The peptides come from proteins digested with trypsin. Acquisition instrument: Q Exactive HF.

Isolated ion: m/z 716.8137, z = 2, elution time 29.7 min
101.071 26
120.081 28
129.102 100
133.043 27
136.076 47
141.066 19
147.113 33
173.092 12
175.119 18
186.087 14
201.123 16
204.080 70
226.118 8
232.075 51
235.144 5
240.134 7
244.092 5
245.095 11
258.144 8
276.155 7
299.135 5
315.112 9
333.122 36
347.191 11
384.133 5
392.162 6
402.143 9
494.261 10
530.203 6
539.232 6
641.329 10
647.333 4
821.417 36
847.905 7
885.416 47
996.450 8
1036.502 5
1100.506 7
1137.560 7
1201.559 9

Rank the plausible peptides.
C[+57.0215]ATSQPM[+15.9949]FFAEK (confident)

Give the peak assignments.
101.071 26 immonium Q
120.081 28 immonium F
129.102 100 y1-H2O
133.043 27 a1
136.076 47 unknown
141.066 19 unknown
147.113 33 y1
173.092 12 int(AT)
175.119 18 unknown
186.087 14 unknown
201.123 16 unknown
204.080 70 a2
226.118 8 int(QP)
232.075 51 b2
235.144 5 unknown
240.134 7 unknown
244.092 5 unknown
245.095 11 int(PM[+15.9949])
258.144 8 y2-H2O
276.155 7 y2
299.135 5 unknown
315.112 9 b3-H2O
333.122 36 b3
347.191 11 y3
384.133 5 unknown
392.162 6 int(PM[+15.9949]F)
402.143 9 b4-H2O
494.261 10 y4
530.203 6 b5-H2O
539.232 6 int(PM[+15.9949]FF)
641.329 10 y5
647.333 4 unknown
821.417 36 y7-CH4SO
847.905 7 unknown
885.416 47 y7
996.450 8 y8-NH3
1036.502 5 y9-CH4SO
1100.506 7 y9
1137.560 7 y10-CH4SO
1201.559 9 y10

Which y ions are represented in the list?
y1, y2, y3, y4, y5, y7, y9 and y10.

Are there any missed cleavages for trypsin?
None.

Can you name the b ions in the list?
b2 and b3.

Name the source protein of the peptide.
Annexin A1 (ANXA1, P46193), residues 270 to 281 (other genes whose proteins hold it: 1).